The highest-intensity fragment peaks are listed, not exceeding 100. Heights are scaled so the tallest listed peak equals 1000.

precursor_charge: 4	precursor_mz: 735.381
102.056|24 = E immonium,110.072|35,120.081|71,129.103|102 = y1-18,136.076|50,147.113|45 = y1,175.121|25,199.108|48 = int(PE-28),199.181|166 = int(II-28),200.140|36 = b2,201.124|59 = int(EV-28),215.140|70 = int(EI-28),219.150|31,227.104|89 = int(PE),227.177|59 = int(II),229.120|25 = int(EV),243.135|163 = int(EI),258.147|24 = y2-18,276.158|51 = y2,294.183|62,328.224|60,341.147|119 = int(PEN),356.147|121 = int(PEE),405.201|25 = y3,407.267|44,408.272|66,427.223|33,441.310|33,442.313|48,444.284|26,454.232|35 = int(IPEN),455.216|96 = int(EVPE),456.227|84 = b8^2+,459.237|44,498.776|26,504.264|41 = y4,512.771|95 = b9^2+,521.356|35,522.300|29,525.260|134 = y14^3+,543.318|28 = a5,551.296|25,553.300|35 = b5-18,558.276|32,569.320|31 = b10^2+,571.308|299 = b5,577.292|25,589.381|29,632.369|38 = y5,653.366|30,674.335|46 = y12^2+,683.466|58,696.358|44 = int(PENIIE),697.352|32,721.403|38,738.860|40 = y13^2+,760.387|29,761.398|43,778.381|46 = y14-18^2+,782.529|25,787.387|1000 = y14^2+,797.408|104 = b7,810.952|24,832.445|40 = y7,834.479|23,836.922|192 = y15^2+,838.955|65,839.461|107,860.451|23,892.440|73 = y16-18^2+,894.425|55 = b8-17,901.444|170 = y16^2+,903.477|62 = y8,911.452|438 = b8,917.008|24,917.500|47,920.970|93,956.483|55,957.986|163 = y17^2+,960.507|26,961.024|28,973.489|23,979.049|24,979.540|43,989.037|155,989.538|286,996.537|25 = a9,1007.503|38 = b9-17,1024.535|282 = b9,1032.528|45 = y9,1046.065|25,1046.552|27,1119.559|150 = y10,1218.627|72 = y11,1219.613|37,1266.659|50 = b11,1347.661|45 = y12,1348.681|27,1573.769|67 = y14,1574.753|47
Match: KAEEIPENIIEVPEEVSEAAEKVEEK
Estimated confidence: very strong, 99%
Close rivals: -
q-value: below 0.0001; From protein: Uncharacterized protein (MMP0373, Q6M098); Residues: 54-79; Species: Methanococcus maripaludis

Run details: Species in the dataset: Nitratidesulfovibrio vulgaris str. Hildenborough and Methanococcus maripaludis S2. Experimental condition: material: whole cells; medium: CCMA medium, anaerobic, 37 °C; time: stationary phase. Enzymatic digestion was performed using trypsin. Fragmentation was carried out by HCD, with Orbitrap Exploris 480 as the instrument.